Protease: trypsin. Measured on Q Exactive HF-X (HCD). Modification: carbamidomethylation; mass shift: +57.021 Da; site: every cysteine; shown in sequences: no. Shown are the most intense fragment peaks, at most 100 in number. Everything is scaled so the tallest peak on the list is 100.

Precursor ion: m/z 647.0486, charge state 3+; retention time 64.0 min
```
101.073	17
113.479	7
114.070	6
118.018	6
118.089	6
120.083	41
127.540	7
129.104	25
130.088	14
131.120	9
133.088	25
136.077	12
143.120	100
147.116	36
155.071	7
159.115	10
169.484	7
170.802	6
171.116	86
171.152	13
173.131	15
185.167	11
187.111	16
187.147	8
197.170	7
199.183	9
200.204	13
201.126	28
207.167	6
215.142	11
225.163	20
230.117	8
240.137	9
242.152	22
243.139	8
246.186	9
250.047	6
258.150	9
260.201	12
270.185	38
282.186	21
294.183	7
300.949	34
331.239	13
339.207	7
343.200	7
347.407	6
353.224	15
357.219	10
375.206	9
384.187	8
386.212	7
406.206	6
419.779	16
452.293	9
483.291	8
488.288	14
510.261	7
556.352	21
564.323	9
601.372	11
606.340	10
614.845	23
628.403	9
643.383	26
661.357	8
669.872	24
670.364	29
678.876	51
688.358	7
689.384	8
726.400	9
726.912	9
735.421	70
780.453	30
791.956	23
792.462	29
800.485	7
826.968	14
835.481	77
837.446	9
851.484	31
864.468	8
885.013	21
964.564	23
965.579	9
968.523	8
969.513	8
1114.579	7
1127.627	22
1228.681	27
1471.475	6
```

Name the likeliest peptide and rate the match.
- GLVSLIQTYLAHSPQALK, 0.99

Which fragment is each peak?
y1+ = 147.116; y2+ = 260.201; y3+ = 331.239; y5+ = 556.352; y6+ = 643.383; y7+ = 780.453; y8+ = 851.484; y9+ = 964.564; y10+ = 1127.627; y10++ = 564.323; y11+ = 1228.681; y11++ = 614.845; y12++ = 678.876; y13++ = 735.421; y14++ = 791.956; y15++ = 835.481; y16++ = 885.013; b2+ = 171.116; b3+ = 270.185; b4+ = 357.219; y1-H2O+ = 129.104; y1-NH3+ = 130.088; y11-NH3++ = 606.340; y12-H2O++ = 669.872; y12-NH3++ = 670.364; y13-H2O++ = 726.400; y13-NH3++ = 726.912; y15-NH3++ = 826.968; b4-H2O+ = 339.207; b5-H2O+ = 452.293; a2+ = 143.120; int(VS-CO) = 159.115; int(SL-CO) = 173.131; int(VS) = 187.111; int(SL) = 201.126; int(QT) = 230.117; int(IQ) = 242.152; int(IQT) = 343.200; imm. Q = 101.073; imm. Y = 136.077; y14++ 13C = 792.462

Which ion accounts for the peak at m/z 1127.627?
Ion y10+ is the peak at m/z 1127.627: the last 10 residues (YLAHSPQALK), charge 1+.

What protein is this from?
phosphomevalonate kinase (PmvaK, A0A1D2KFS0, Brochothrix thermosphacta), residues 225 to 242.

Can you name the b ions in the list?
b2, b3 and b4.